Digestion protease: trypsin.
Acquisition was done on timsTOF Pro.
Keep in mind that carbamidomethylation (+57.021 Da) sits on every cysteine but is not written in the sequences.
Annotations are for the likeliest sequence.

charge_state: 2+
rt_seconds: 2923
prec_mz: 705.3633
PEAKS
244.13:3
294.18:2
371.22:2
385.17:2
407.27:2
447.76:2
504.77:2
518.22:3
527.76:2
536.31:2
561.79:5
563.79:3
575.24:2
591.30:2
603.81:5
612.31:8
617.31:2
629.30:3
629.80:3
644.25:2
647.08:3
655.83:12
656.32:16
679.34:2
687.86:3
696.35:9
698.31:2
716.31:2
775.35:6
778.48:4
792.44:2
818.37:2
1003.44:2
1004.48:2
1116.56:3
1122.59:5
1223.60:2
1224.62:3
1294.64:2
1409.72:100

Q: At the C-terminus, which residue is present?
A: K = lysine.

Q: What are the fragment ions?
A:
m/z 294.18: y2 +FK
m/z 407.27: y3 +I
m/z 536.31: y4 +E
m/z 1122.59: y9
m/z 561.79: y9^2
m/z 1223.60: y10 +T
m/z 612.31: y10^2
m/z 655.83: y11^2 +S
m/z 518.22: b5
m/z 1003.44: b9
m/z 1116.56: b10 +I
m/z 385.17: b4-18
m/z 696.35: precursor-18^2
m/z 1409.72: precursor
m/z 656.32: y11^2+i

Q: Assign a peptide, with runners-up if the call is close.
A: VSTDDDKIEIFK
Certainty: near certain, 99%

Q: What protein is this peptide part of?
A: Lipoprotein (SAMN05444388_102637, A0A1M5JPG0), residues 173 to 184.

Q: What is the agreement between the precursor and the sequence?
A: Theory gives m/z 705.3616; the error is then +2.5 ppm.